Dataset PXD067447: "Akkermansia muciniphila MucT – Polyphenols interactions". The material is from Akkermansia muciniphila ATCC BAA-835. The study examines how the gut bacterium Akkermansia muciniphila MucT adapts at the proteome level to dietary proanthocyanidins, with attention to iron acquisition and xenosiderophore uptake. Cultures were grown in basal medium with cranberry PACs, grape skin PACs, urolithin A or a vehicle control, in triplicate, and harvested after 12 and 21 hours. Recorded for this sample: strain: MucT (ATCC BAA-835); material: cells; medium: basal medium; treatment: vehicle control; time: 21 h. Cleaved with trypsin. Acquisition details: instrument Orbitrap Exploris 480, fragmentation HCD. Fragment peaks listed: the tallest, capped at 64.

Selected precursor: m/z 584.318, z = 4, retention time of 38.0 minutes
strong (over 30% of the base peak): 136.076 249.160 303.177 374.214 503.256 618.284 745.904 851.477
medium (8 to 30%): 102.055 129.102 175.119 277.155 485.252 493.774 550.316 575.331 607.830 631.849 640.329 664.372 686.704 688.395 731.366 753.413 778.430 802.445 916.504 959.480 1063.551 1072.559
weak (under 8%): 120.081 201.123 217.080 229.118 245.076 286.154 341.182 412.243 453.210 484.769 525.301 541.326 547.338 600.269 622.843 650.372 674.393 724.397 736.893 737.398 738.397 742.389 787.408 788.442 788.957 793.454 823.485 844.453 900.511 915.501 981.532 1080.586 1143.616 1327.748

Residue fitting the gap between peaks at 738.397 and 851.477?
Taking the difference yields 113.080, in agreement with leucine or isoleucine (L/I), residue mass 113.084.

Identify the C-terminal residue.
R, that is, arginine.

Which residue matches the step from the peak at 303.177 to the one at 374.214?
A residue mass of 71.037, that of alanine (A), matches the observed gap of 71.037.

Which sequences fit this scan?
YLTGRFLPDKAIDILDEAGAR (high)

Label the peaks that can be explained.
mz,ion
102.055,Imm-E
120.081,Imm-F
136.076,Imm-Y
175.119,y1
201.123,internal ID-CO
217.080,internal DE-CO
229.118,internal ID
245.076,internal DE
249.160,a2
277.155,b2
286.154,y3-NH3
303.177,y3
341.182,internal PDK
374.214,y4
503.256,y5
525.301,internal PDKAI
600.269,y6-H2O
618.284,y6
622.843,b11-H2O++
631.849,b11++
640.329,internal PDKAID
686.704,y19+++
688.395,b12++
724.397,y20+++
731.366,y7
736.893,b13-H2O++
737.398,b13-H2O++ isotope
738.397,b6
742.389,y14++
745.904,b13++
802.445,b14++
823.485,a7
844.453,y8
851.477,b7
916.504,b16++
959.480,y9
1063.551,b9
1072.559,y10

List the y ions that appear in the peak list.
y1, y3, y4, y5, y6, y7, y8, y9, y10, y14, y19 and y20.